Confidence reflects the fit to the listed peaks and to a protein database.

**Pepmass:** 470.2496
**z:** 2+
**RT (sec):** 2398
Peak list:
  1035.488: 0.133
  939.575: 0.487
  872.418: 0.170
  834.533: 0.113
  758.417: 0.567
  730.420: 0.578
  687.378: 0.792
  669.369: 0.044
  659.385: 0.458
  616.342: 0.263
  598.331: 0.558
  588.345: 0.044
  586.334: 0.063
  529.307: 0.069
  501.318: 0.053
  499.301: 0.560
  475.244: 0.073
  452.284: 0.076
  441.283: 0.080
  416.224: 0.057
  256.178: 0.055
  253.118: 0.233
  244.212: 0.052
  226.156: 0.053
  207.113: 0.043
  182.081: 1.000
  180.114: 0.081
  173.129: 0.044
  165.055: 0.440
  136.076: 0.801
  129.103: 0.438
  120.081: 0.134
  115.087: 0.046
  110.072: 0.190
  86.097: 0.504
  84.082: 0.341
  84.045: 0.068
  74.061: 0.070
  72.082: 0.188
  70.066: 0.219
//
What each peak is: 182.081 -> y1 | 253.118 -> y2 | 416.224 -> b4 | 529.307 -> b5 | 616.342 -> b6 | 687.378 -> b7 | 758.417 -> b8 | 598.331 -> b6-H2O | 669.369 -> b7-H2O | 588.345 -> a6 | 659.385 -> a7 | 730.420 -> a8 | 74.061 -> imm(T) | 86.097 -> imm(L/I) | 136.076 -> imm(Y)
Possible identities:
1) RTASLSAAY: confident
PTMs: none; Bond coverage: 5 of 8; Protein: Transmembrane protein 177 (TMEM177, Q53S58); Residues: 234-242; Organism: Homo sapiens; Measured neutral mass: 938.485 Da; Residues the ladder does not order: R1-S4

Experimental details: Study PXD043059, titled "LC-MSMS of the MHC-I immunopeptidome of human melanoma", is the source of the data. Sample: Homo sapiens. Sample conditions: extract: MHC class I immunoprecipitated peptides. The peptides were measured without protease digestion. Spectrometer: orbitrap.